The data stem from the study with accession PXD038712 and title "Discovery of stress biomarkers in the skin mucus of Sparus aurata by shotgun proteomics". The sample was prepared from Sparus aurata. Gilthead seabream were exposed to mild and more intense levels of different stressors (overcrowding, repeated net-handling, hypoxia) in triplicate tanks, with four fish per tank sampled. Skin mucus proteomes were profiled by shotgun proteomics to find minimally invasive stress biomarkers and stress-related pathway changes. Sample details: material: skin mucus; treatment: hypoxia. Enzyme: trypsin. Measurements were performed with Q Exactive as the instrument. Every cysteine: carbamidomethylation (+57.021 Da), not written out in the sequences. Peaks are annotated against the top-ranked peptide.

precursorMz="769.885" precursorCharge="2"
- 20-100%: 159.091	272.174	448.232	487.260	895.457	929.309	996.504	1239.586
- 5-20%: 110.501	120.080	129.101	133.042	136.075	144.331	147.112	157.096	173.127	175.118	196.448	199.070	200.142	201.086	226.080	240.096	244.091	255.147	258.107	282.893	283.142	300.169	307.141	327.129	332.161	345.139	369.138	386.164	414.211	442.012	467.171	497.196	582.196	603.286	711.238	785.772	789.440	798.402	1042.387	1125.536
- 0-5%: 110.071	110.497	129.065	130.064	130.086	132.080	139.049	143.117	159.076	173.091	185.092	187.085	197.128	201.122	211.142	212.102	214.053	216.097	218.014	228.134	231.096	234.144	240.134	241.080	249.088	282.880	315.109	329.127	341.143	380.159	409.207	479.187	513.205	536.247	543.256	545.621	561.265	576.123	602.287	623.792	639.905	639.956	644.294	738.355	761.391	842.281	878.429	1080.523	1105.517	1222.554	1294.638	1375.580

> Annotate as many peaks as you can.
175.118: y1 +R | 487.260: y4 +QPS | 602.287: y5 +D | 798.402: y7 +PV | 895.457: y8 +P | 448.232: y8²⁺ | 996.504: y9 +T | 1125.536: y10 +E | 1239.586: y11 +N | 300.169: b2 +WI | 414.211: b3 +N | 543.256: b4 +E | 644.294: b5 +T | 878.429: y8-NH3 | 1222.554: y11-NH3 | 272.174: a2 | 157.096: internal PS-CO | 185.092: internal PS | 197.128: internal PV | 216.097: internal NE-CO | 226.080: internal NE-H2O | 228.134: internal IN | 231.096: internal ET | 244.091: internal NE | 327.129: internal NET-H2O | 341.143: internal DQP | 345.139: internal NET | 409.207: internal PPVD | 159.091: Imm-W

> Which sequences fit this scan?
WINETPPVDQPSR (almost certain, 98%)

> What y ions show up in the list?
y1, y4, y5, y7, y8, y9, y10 and y11.